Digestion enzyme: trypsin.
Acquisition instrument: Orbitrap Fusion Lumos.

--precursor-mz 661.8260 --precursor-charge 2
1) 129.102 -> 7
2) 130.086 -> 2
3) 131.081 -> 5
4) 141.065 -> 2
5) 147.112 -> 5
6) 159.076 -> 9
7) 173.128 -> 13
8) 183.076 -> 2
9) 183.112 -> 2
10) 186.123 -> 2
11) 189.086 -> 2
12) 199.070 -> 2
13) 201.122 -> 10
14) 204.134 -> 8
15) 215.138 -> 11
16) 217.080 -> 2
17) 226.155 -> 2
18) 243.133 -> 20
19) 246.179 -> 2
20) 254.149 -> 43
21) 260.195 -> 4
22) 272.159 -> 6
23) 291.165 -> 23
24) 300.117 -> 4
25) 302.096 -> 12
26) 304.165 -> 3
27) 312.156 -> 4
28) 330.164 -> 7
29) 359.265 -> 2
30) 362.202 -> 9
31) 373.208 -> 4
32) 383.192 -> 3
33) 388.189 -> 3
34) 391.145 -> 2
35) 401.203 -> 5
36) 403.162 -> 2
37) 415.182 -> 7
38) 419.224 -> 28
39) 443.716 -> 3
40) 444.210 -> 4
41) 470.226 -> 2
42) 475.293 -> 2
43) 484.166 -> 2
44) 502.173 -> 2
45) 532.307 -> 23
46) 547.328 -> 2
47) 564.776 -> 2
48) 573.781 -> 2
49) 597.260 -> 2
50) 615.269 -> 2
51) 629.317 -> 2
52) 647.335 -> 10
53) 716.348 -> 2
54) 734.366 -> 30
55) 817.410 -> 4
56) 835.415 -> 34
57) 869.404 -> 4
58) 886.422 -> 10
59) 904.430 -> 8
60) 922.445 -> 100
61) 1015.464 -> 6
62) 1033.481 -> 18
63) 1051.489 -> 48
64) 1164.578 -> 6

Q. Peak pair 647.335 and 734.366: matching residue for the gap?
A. The peaks are 87.031 apart, matching serine (S) with residue mass 87.032.

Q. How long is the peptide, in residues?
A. 14 residues long.

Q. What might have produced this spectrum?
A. ASLESTSDLGASGK
Assignment confidence: 0.99

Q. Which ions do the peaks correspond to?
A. y1-H2O = 129.102, y1-NH3 = 130.086, a2 = 131.081, b2-H2O = 141.065, y1 = 147.112, b2 = 159.076, internal-SL-CO = 173.128, internal-SL-H2O = 183.112, y2-H2O = 186.123, internal-ST = 189.086, internal-ES-H2O = 199.070, internal-SL = 201.122, y2 = 204.134, internal-LE-CO = 215.138, internal-ES = 217.080, internal-LE = 243.133, b3-H2O = 254.149, b3 = 272.159, y3 = 291.165, internal-SLE-H2O = 312.156, internal-SLE = 330.164, y4 = 362.202, a4 = 373.208, b4-H2O = 383.192, internal-STSD = 391.145, b4 = 401.203, y5 = 419.224, b5-H2O = 470.226, y6 = 532.307, y12-H2O²⁺ = 573.781, y7 = 647.335, y8 = 734.366, y9-H2O = 817.410, y9 = 835.415, b9-H2O = 886.422, b9 = 904.430, y10 = 922.445, y11-H2O = 1033.481, y11 = 1051.489, y12 = 1164.578